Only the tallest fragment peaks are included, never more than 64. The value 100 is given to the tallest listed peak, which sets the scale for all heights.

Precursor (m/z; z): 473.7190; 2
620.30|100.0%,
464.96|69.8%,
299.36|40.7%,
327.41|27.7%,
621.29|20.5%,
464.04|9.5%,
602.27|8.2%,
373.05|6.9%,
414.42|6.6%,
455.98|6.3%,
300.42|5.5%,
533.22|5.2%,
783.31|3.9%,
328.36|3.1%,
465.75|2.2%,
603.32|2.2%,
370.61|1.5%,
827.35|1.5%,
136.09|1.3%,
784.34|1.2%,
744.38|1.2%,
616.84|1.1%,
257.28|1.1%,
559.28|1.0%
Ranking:
1) YYSYLHT	near certain, 99%
Modifications: none | Monoisotopic mass: 945.4232 Da | Matched intensity: 86% | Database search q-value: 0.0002 | Protein: Paramyosin (BEMITA_LOCUS10627, A0A9P0AHT2) | Observed mass: 945.423 Da
Peaks accounted for:
y5: 620.30
prec-H2O^2+: 464.96
a2: 299.36
b2: 327.41
y5 13C: 621.29
y5-H2O: 602.27
y4: 533.22
y6: 783.31
y5-H2O 13C: 603.32
b6: 827.35
y6 13C: 784.34
y2: 257.28
b4-H2O: 559.28

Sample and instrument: This sample is of Bemisia tabaci origin. The digestion used trypsin. Instrument of acquisition: LTQ Orbitrap Velos. Expect fragment mass errors of up to 0.5 m/z.